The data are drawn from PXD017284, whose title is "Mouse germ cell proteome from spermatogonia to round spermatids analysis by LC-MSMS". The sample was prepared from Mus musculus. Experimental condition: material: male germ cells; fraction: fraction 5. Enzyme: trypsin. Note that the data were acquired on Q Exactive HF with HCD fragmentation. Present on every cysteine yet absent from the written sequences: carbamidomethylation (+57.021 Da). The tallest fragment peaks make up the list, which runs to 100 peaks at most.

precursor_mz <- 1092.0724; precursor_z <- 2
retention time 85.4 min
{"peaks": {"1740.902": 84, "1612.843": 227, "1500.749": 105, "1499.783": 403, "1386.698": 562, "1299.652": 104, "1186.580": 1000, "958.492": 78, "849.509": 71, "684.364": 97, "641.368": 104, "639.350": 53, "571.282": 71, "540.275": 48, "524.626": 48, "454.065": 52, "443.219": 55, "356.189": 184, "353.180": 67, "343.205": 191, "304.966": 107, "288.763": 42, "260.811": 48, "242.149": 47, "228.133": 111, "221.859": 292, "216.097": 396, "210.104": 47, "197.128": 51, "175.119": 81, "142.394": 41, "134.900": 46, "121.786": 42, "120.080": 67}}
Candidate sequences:
  SQVQQLISLPMWMGLQPAR | 99%
Elemental formula: C97H159N27O26S2
Monoisotopic mass: 2182.1391 Da
Error: -4.1 ppm
Explained intensity: 76%
Backbone bonds with an ion: 11 of 18
Source protein: RNA helicase aquarius (Aqr, Q8CFQ3)
Taxon: Mus musculus
Residues whose order the peaks leave open: S1-Q2, V3-Q4, P10-M11, W12-M13, G14-Q16, P17-A18
Fragment assignments:
y1 175.119
b2 216.097
int(QV) 228.133
int(QL) 242.149
y3 343.205
int(QVQ) 356.189
b4 443.219
b5 571.282
y6 641.368
b6 684.364
y8 958.492
y10 1186.580
y11 1299.652
y12 1386.698
y13 1499.783
y14 1612.843
y15 1740.902